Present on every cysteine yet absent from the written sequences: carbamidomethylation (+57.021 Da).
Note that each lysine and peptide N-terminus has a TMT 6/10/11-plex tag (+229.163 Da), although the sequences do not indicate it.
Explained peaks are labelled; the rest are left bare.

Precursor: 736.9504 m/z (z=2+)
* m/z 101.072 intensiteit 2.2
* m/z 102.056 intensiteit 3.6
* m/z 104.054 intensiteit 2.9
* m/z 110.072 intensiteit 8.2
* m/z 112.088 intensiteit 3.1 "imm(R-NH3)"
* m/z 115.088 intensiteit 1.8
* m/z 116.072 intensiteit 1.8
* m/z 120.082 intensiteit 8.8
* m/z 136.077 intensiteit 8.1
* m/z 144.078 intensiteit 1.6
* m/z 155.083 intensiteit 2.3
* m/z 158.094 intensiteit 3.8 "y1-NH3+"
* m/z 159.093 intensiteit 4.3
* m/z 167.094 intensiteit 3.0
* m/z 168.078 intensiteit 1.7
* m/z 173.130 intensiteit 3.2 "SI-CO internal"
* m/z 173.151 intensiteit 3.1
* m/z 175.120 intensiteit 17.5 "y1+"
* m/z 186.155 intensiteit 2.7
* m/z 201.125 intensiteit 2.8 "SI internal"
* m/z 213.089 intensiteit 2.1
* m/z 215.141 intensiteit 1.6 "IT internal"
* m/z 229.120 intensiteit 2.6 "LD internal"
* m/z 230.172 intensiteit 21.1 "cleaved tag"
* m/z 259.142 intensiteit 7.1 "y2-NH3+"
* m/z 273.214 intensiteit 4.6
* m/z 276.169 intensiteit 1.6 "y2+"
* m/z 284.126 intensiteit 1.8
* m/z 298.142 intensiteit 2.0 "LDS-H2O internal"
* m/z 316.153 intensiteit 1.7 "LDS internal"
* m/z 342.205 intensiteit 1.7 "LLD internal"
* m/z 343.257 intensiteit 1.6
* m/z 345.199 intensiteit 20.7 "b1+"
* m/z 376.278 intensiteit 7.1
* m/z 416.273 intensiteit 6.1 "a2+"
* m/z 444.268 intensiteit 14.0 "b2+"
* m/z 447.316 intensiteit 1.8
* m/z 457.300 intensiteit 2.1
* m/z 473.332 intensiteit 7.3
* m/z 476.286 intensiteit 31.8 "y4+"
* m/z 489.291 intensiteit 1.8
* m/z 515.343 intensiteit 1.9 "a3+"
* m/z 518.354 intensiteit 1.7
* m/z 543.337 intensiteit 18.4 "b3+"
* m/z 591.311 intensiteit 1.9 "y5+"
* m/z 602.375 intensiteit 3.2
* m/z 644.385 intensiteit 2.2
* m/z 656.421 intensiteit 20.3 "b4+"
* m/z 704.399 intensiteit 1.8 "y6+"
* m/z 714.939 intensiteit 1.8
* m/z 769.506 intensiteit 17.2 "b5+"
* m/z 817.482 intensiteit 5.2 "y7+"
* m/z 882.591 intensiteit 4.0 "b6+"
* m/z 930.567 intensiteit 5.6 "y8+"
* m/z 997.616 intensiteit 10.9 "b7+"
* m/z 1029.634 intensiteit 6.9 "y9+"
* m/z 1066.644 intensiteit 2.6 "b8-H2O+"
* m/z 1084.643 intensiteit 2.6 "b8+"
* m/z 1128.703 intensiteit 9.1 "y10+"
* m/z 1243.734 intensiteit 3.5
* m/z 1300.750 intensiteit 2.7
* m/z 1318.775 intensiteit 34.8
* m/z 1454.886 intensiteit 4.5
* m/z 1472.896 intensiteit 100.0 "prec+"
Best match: DVVILLDSITR, probability 99%
Chemical formula: C63[13C]4H118N15[15N]O20 | Theoretical neutral mass: 1471.8813 Da | Share of listed intensity explained: 71% | Source protein: Transcription termination factor Rho (rho, A0AAE5ZEC5) | Species: Cupriavidus necator | Neutral mass: 1471.886 Da | Order not shown by the fragments: none

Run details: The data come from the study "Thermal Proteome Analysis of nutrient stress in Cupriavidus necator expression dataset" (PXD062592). The sample material stems from Cupriavidus necator H16. The sample: strain: H16; material: cells. Digestion was done with trypsin. The spectra were recorded on Q Exactive. Fragment peaks have been charge-reduced to 1+ wherever their charge could be determined.